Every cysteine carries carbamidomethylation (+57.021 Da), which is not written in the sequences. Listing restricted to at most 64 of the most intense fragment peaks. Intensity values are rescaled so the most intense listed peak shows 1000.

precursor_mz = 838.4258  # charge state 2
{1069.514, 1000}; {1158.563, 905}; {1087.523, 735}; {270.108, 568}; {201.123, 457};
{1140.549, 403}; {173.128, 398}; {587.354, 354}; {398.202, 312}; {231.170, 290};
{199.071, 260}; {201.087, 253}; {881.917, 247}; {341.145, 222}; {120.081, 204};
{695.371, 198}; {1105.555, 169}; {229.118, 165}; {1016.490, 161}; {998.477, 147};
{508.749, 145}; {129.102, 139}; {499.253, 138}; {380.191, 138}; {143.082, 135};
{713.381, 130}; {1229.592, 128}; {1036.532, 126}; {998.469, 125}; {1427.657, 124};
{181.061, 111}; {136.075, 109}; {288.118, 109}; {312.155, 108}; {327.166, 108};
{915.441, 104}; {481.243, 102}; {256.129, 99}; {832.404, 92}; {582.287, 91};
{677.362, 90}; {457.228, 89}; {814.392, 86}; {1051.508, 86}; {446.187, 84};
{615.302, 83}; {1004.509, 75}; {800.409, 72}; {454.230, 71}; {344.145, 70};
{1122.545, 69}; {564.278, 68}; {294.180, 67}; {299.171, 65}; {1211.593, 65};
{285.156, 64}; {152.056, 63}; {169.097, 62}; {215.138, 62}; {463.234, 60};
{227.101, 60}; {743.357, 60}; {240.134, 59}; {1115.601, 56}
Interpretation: TGPAATTLSDTAAAESLV - 0.99
Modifications: none
Matched intensity: 66%
Bonds covered: 12 of 17
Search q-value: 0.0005
Protein: Protein disulfide-isomerase (P4hb, P09103)
Protein positions: 135-152
Protein's organism: Mus musculus
Neutral mass: 1674.837 Da
Stretches of unproven order: T1-P3, T7-L8, E15-S16, L17-V18
Peak annotations:
{1069.514, 1000} [b12-H2O]; {1158.563, 905} [b13]; {1087.523, 735} [b12]; {270.108, 568} [int. DTA-H2O]; {201.123, 457} [int. LS];
{1140.549, 403} [b13-H2O]; {173.128, 398} [int. LS-CO]; {587.354, 354} [?]; {398.202, 312} [b5]; {231.170, 290} [y2];
{199.071, 260} [?]; {201.087, 253} [int. AE]; {881.917, 247} [?]; {341.145, 222} [?]; {120.081, 204} [?];
{695.371, 198} [b8-H2O]; {1105.555, 169} [?]; {229.118, 165} [?]; {1016.490, 161} [b11]; {998.477, 147} [b11-H2O];
{508.749, 145} [?]; {129.102, 139} [?]; {499.253, 138} [b6]; {380.191, 138} [b5-H2O]; {143.082, 135} [int. AA];
{713.381, 130} [b8]; {1229.592, 128} [b14]; {1036.532, 126} [?]; {998.469, 125} [?]; {1427.657, 124} [b16-H2O];
{181.061, 111} [?]; {136.075, 109} [?]; {288.118, 109} [int. DTA]; {312.155, 108} [?]; {327.166, 108} [b4];
{915.441, 104} [b10]; {481.243, 102} [b6-H2O]; {256.129, 99} [b3]; {832.404, 92} [?]; {582.287, 91} [b7-H2O];
{677.362, 90} [?]; {457.228, 89} [?]; {814.392, 86} [?]; {1051.508, 86} [?]; {446.187, 84} [?];
{615.302, 83} [?]; {1004.509, 75} [?]; {800.409, 72} [b9]; {454.230, 71} [?]; {344.145, 70} [?];
{1122.545, 69} [?]; {564.278, 68} [?]; {294.180, 67} [?]; {299.171, 65} [a4]; {1211.593, 65} [b14-H2O];
{285.156, 64} [?]; {152.056, 63} [?]; {169.097, 62} [int. PA]; {215.138, 62} [int. TL]; {463.234, 60} [?];
{227.101, 60} [?]; {743.357, 60} [?]; {240.134, 59} [int. PAA]; {1115.601, 56} [?]

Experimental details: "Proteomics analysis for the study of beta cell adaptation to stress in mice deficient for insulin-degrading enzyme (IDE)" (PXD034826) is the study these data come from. This one is from Mus musculus. Sample details: strain: NOD; material: pancreatic islets. The digesting enzyme was trypsin. Spectra were acquired on timsTOF. Fragment m/z values are singly charged equivalents where a charge could be assigned, and as recorded otherwise.